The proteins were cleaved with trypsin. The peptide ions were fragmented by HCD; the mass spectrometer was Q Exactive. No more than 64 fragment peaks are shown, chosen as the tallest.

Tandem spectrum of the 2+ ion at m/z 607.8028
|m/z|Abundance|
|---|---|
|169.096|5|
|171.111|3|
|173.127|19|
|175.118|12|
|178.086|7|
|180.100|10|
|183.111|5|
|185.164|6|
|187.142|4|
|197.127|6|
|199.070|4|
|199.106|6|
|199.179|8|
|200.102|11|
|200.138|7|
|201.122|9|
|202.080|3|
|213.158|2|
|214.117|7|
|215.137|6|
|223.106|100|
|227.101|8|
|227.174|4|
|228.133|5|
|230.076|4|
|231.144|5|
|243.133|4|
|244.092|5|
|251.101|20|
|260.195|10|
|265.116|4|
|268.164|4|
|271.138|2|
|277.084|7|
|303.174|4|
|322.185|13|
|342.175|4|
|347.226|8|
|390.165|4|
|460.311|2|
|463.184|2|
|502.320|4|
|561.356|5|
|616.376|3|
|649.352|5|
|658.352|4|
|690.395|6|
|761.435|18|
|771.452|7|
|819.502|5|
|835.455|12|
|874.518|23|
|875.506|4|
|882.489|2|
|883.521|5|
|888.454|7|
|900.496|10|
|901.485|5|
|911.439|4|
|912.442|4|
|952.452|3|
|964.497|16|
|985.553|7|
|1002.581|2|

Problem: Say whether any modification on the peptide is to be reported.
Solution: Affirmative: oxidation on M6.

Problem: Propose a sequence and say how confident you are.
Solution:
1. SYESVM(ox)ELIK	98%

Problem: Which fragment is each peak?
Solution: {"a2": 223.106, "b2": 251.101, "y2": 260.195, "int(M(ox)EL)": 390.165, "int(ESVM(ox))": 463.184, "y4": 502.320, "y5": 649.352, "y7-CH4SO": 771.452, "y7": 835.455, "y8-CH4SO": 900.496, "y8": 964.497}